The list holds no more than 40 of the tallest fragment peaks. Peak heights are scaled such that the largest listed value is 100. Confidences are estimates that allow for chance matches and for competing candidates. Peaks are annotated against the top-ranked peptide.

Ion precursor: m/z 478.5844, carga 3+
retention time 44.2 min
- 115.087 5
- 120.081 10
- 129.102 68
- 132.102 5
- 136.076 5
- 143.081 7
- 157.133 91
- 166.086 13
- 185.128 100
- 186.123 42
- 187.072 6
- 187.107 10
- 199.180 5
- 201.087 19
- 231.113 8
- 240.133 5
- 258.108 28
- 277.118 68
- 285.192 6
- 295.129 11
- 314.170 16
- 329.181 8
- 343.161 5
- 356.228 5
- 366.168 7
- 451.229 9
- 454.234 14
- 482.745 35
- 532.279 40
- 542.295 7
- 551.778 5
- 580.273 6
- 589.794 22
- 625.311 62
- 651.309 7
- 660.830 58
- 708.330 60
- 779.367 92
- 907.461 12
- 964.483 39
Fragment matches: 166.09 (y1); 295.13 (y2); 451.23 (y3); 580.27 (y4); 651.31 (y5); 708.33 (y6); 779.37 (y7); 907.46 (y8); 454.23 (y8++); 964.48 (y9); 482.75 (y9++); 532.28 (y10++); 589.79 (y11++); 625.31 (y12++); 660.83 (y13++); 185.13 (b2); 277.12 (y2-H2O); 157.13 (a2); 115.09 (int. AA-CO); 143.08 (int. AA); 186.12 (int. GK); 187.07 (int. AD); 201.09 (int. AE); 258.11 (int. AAD); 285.19 (int. VGK); 343.16 (int. ADVG); 356.23 (int. VGKA); 120.08 (imm(F))
Call: LAADVGKAGAEREF
Certainty: 0.99
Could also be: none found
PTMs: none | Calculated mass: 1432.7310 Da | Explained intensity: 85% | Cleavages seen: 13 of 13 | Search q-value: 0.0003 | Protein's organism: Homo sapiens | Precursor neutral mass: 1432.731 Da | Peptide ends: one end was not made by the enzyme

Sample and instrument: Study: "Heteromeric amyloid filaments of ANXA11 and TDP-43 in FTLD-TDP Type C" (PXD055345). The sample comes from Homo sapiens. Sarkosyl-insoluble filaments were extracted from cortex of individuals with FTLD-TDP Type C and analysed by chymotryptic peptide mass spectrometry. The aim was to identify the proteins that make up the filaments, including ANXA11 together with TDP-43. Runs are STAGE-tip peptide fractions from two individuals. Conditions of this sample: material: prefrontal cortex, sarkosyl-insoluble filament extract; clinical group: FTLD-TDP type C; extract: sarkosyl-insoluble, chymotrypsin digest; fraction: 1. The protease here was chymotrypsin. Which instrument and fragmentation? Q Exactive Plus and HCD.